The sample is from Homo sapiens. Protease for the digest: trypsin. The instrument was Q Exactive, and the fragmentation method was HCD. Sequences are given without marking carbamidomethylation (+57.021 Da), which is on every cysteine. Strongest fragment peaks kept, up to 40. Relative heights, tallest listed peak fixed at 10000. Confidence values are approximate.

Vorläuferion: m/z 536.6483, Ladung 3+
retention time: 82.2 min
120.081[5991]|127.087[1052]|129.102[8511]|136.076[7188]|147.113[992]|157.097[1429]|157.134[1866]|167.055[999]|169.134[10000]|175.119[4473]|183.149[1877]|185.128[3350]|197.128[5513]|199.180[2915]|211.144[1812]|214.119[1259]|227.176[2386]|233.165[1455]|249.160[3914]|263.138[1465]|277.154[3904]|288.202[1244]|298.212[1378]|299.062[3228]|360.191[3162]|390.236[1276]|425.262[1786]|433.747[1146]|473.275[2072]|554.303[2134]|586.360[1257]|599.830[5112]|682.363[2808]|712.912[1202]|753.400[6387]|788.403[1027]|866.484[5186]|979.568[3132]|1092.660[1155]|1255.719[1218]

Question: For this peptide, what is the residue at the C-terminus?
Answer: R, that is, arginine.

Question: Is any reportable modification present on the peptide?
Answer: No, none.

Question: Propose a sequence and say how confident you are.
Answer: {"GVPVYLLLAQEHLR": "very high, 99%"}

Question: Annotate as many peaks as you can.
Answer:
- y1, 175.119
- y2, 288.202
- y3, 425.262
- y4, 554.303
- y5, 682.363
- y6, 753.400
- y7, 866.484
- y7++, 433.747
- y8, 979.568
- y9, 1092.660
- y10, 1255.719
- b2, 157.097
- a2, 129.102
- int(LA-CO), 157.134
- int(VP-CO), 169.134
- int(LA), 185.128
- int(VP), 197.128
- int(LL-CO), 199.180
- int(LL), 227.176
- int(YL-CO), 249.160
- int(VY), 263.138
- int(YL), 277.154
- int(LLA), 298.212
- int(PVY), 360.191
- int(YLL), 390.236
- int(PVYL), 473.275
- int(PVYLL), 586.360
- Y immonium, 136.076

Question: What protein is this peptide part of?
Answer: Protein FAM83C (FAM83C, Q9BQN1), residues 197 to 210.

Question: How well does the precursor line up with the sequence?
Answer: The deviation from the calculated m/z of 536.6471 is +2.2 ppm.

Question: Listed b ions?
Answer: b2.